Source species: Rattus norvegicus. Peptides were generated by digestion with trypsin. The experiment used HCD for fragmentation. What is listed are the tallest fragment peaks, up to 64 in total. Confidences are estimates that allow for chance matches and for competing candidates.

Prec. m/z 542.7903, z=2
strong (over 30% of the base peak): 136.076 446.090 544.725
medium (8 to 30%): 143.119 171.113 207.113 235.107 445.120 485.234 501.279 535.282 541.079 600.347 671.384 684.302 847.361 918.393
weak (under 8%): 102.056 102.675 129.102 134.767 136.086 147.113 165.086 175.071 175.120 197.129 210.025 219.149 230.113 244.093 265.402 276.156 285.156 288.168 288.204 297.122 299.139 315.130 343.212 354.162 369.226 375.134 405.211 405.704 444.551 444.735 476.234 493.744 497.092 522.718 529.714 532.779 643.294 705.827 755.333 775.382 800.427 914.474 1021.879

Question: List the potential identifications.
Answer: GINEAVSAPAR
Match confidence: very strong

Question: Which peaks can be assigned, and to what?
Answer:
immonium E 102.06
a2 143.12
b2 171.11
y1 175.12
b3 285.16
internal-NEA-H2O 297.12
internal-NEA 315.13
y3 343.21
b5 485.23
y5 501.28
y6 600.35
y7 671.38
y8 800.43
y9 914.47

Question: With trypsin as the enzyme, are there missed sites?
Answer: None.

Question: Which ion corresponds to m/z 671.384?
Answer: m/z 671.384 is y7: the last 7 residues (AVSAPAR), charge 1+.

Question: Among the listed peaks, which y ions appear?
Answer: y1, y3, y5, y6, y7, y8 and y9.

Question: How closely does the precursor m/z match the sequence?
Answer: Theoretical m/z 542.7909; mass error -1.1 ppm.